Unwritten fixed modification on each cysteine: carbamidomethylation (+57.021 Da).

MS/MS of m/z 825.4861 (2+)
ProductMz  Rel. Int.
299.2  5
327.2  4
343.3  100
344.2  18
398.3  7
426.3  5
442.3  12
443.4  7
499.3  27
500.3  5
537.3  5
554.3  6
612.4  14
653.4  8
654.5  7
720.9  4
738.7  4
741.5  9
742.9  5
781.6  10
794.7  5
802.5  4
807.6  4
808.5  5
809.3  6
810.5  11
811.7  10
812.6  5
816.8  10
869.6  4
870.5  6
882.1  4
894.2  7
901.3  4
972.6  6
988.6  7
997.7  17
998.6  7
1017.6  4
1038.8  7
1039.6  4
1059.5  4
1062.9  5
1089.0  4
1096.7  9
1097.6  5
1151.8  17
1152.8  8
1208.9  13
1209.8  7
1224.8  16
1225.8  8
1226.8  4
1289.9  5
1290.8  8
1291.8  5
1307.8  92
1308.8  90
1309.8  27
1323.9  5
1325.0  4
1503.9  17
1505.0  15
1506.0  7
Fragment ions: y(3) 343.3; y(4) 442.3; y(5) 499.3; y(6) 612.4; y(7) 741.5; y(8) 869.6; y(9) 997.7; y(10) 1096.7; y(11) 1224.8; y(12) 1323.9; b(4) 327.2; b(5) 426.3; b(6) 554.3; b(7) 653.4; b(8) 781.6; b(11) 1151.8; b(12) 1208.9; b(13) 1307.8; b(15) 1503.9; b(6)-NH3 537.3; b(13)-NH3 1290.8; a(4) 299.2; a(5) 398.3; p-H2O^2 816.8; y(5)+i 500.3; y(9)+i 998.6; y(10)+i 1097.6; b(11)+i 1152.8; b(12)+i 1209.8; y(11)+i 1225.8; b(13)-NH3+i 1291.8; b(13)+i 1308.8; y(12)+i 1325.0; b(15)+i 1505.0
Best candidate: GGIVVQVQQELGVPVK (confident, 99%)
Theoretical neutral mass: 1648.9512 Da; Share of listed intensity explained: 74%; Protein: Signal recognition particle receptor FtsY (ftsY, U1GES4); Location: 356-371; Precursor neutral mass: 1648.958 Da

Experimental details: Origin (species): Cutibacterium granulosum DSM 20700. Digested with trypsin. MS instrument: Orbitrap Fusion Lumos | fragmentation: CID. Fragments were measured at unit resolution, so match them within 0.5 m/z.